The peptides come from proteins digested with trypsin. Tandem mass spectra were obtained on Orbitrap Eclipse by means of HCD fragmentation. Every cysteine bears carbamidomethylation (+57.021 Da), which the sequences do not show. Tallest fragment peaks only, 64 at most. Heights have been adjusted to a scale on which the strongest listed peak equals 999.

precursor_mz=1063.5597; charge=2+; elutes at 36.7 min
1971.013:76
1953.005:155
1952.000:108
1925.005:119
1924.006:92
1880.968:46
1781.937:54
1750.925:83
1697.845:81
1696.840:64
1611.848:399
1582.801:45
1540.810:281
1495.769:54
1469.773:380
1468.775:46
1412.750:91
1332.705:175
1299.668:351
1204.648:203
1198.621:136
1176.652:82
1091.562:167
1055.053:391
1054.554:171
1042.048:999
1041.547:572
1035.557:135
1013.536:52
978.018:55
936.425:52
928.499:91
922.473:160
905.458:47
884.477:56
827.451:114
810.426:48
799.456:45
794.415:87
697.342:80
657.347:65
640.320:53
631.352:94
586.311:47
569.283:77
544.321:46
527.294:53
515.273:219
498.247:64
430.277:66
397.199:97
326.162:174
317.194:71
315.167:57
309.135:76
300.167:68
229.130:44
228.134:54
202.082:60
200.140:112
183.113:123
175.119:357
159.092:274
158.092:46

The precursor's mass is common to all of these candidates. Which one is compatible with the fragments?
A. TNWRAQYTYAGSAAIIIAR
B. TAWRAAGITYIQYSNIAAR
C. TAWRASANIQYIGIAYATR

Answer: B

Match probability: 0.99
Fragment ions: y15 at 1611.848, precursor-NH3++ at 1055.053, y13 at 1469.773, y1 at 175.119, y11 at 1299.668, y14 at 1540.810, imm(W) at 159.092, b4 at 515.273, b11 at 1204.648, b12 at 1332.705, precursor-H2O++ at 1054.554, b10 at 1091.562, y8 at 922.473, b18 M+1 at 1953.005, y10 at 1198.621, y9 at 1035.557, a18 M+1 at 1925.005, b8 at 827.451, internal-NI-CO at 200.140, b18 at 1952.000, y6 at 631.352, a18 at 1924.006, b9 at 928.499, y12 at 1412.750, y7 at 794.415, y16-NH3 at 1750.925, a11 at 1176.652, b15 M+1 at 1697.845, b7-NH3 at 697.342, b5-NH3 at 569.283, y3 at 317.194, y3-NH3 at 300.167, y4 at 430.277, b6 at 657.347, b15 at 1696.840, b4-NH3 at 498.247, internal-SN at 202.082, internal-SNI at 315.167, y16++ at 884.477, b13 at 1495.769, internal-NI at 228.134, y5-NH3 at 527.294, b6-NH3 at 640.320, b8-NH3 at 810.426, b5 at 586.311, b16++ at 905.458, y5 at 544.321, y1-NH3 at 158.092, b17 at 1880.968, b14 at 1582.801, a8 at 799.456, y2-NH3 at 229.130